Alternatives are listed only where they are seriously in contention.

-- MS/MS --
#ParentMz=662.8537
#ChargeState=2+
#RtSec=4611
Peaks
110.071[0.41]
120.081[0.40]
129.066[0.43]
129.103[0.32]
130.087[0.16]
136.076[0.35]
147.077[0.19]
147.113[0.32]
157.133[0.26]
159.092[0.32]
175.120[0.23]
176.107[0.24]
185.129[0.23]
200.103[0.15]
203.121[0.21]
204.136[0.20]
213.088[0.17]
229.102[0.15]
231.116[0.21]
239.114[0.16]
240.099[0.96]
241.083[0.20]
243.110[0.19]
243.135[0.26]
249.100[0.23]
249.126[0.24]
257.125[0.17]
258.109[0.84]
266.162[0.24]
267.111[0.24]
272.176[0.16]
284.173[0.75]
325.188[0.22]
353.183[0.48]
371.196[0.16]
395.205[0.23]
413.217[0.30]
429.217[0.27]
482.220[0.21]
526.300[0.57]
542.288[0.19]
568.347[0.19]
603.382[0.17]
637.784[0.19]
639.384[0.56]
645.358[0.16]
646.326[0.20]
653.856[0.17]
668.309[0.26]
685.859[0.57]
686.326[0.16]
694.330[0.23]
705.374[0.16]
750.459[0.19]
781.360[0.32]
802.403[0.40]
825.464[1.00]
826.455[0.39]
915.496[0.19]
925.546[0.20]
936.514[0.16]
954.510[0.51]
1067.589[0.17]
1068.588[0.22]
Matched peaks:
147.113 → y1
284.173 → y2
413.217 → y3
526.300 → y4
639.384 → y5
825.464 → y6
954.510 → y7
1067.589 → y8
258.109 → b2
371.196 → b3
686.326 → b5
129.103 → y1-H2O
130.087 → y1-NH3
266.162 → y2-H2O
395.205 → y3-H2O
240.099 → b2-H2O
241.083 → b2-NH3
353.183 → b3-H2O
482.220 → b4-H2O
668.309 → b5-H2O
653.856 → precursor-H2O 2+
239.114 → int. EH-CO
243.135 → int. IE
249.100 → int. EH-H2O
267.111 → int. EH
429.217 → int. IEW
110.071 → immonium H
159.092 → immonium W
1068.588 → y8 13C
Top candidate: EQIEWLIEHK
How sure: 90%
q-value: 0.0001 | From protein: Cullin-5 (CUL5, Q93034) | Species: Homo sapiens | Order taken from the database: E1-Q2

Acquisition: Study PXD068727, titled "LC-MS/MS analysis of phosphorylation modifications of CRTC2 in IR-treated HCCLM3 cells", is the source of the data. The sample was taken from Homo sapiens. Sample conditions: strain: HCCLM3; material: cells; treatment: ionizing irradiation; extract: CRTC2 pull-down, tryptic digest. Proteins were subjected to digestion with trypsin. Note that the data were acquired on Orbitrap Eclipse with HCD fragmentation.